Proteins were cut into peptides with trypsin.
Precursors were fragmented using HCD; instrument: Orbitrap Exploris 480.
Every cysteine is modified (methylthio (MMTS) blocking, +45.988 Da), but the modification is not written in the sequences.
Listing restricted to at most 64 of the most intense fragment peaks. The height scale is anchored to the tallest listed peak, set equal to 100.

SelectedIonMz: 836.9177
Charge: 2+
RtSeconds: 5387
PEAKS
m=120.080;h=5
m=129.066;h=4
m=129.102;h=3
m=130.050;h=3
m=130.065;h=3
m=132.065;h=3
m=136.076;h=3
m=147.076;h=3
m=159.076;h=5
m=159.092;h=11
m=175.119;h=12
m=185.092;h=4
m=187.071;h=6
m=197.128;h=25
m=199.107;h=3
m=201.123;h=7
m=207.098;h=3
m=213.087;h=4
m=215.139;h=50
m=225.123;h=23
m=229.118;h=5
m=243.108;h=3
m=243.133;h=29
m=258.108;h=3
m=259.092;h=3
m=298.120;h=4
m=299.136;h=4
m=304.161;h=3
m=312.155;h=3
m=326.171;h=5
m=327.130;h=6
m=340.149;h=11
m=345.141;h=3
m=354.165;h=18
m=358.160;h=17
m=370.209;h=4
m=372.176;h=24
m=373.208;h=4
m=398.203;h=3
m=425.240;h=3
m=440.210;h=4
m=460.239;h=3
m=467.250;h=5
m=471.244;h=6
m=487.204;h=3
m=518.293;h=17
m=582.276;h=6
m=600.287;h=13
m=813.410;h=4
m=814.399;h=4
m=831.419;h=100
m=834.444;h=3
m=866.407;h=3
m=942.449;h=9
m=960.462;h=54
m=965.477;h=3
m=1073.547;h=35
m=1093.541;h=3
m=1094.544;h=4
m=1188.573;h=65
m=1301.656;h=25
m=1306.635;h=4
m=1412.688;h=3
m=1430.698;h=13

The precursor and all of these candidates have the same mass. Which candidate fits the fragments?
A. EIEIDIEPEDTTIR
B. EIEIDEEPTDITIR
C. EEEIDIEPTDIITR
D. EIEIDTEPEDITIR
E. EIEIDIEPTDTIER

(E)
Series b and y, matched ions: 10 for A, 8 for B, 2 for C, 8 for D and 12 for E.

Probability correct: 99%
Ions assigned:
y1: 175.119
int(PT): 199.107
int(ID-CO): 201.123
a2: 215.139
b2-H2O: 225.123
int(ID): 229.118
b2: 243.133
y2: 304.161
int(EID-H2O): 340.149
b3-H2O: 354.165
int(EID): 358.160
b3: 372.176
b4-H2O: 467.250
int(IEID): 471.244
y4: 518.293
b5-H2O: 582.276
b5: 600.287
y7-H2O: 813.410
y7-NH3: 814.399
y7: 831.419
y8-H2O: 942.449
y8: 960.462
y9: 1073.547
y10: 1188.573
y11: 1301.656
y12-H2O: 1412.688
y12: 1430.698